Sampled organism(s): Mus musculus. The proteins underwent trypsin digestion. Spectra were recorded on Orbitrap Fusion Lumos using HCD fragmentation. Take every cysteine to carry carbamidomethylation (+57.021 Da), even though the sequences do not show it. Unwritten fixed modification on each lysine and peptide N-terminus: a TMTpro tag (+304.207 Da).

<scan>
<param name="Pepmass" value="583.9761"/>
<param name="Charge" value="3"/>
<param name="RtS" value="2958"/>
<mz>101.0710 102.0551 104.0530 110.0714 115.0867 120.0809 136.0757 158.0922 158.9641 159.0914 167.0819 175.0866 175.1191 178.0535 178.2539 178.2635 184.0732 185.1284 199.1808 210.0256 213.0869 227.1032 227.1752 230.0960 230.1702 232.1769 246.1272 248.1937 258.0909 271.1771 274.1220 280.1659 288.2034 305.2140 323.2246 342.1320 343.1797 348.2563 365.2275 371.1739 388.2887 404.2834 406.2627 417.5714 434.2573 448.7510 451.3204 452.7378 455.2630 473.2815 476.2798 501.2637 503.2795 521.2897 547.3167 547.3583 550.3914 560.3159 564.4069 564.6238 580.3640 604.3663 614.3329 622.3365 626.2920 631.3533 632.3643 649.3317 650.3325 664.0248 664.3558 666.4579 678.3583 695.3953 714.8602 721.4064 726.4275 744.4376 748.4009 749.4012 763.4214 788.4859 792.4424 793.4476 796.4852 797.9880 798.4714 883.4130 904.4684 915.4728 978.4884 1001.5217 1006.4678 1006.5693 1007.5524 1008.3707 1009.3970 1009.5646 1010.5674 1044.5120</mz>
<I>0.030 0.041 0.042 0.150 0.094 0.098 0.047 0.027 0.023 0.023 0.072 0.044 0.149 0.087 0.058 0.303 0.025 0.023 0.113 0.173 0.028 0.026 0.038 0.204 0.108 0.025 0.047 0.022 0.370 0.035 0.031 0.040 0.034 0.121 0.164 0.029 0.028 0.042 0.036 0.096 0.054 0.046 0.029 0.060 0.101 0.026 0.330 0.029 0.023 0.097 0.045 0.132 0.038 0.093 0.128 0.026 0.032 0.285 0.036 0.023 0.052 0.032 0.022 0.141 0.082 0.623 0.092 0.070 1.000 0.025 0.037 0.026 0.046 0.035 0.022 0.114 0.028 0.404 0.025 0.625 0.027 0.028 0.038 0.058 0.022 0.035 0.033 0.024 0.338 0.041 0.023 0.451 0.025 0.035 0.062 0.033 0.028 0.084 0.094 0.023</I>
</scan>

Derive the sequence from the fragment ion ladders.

Precursor neutral mass is 1748.906 Da (m/z 583.9761, charge state 3+).

y series from the C-terminal end, starting value H2O + H+ (19.018):
y1 175.1191: +156.1013 = R
y2 288.2034: +113.0843 = L/I
y4 473.2815: +185.0781 = a gap, perhaps A + N, or G + Q
y5 560.3159: +87.0344 = S
y6 631.3533: +71.0374 = A
y7 744.4376: +113.0843 = L/I
y8 904.4684: +160.0308 = C(+57.02)
y9 1001.5217: +97.0533 = P
End of the y ladder to MH+: 748.39 = unidentified residues

Here is the b series, read from the N-terminus and starting from a proton (1.007):
b1 434.2573: +433.2500 = E with the terminal +304.21
b2 521.2897: +87.0324 = S
b3 650.3325: +129.0428 = E
b4 749.4012: +99.0687 = V

What the steps support is ESEVPCLAS{185.0781}LR; they leave the rest open. Mass does not tell L from I, so L stands for either.

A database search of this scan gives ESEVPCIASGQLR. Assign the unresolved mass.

- GQ: calculated 185.080, observed 185.0781
Peptide mass: 1748.905 Da (calculated).

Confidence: confident, 99%
Identified fragments: 175.12 y1 +R; 288.20 y2 +L; 473.28 y4 +GQ; 560.32 y5 +S; 631.35 y6 +A; 744.44 y7 +I; 904.47 y8 +C; 452.74 y8^2+; 1001.52 y9 +P; 501.26 y9^2+; 434.26 b1 +E; 521.29 b2 +S; 650.33 b3 +E; 749.40 b4 +V; 158.09 y1-NH3; 271.18 y2-NH3; 614.33 y6-NH3; 726.43 y7-H2O; 503.28 b2-H2O; 406.26 a1; 622.34 a3; 721.41 a4; 185.13 internal-IA; 230.10 internal-PC-CO; 246.13 internal-CI-CO; 258.09 internal-PC; 274.12 internal-CI; 371.17 internal-PCI; 101.07 imm. Q; 102.06 imm. E; 305.21 whole tag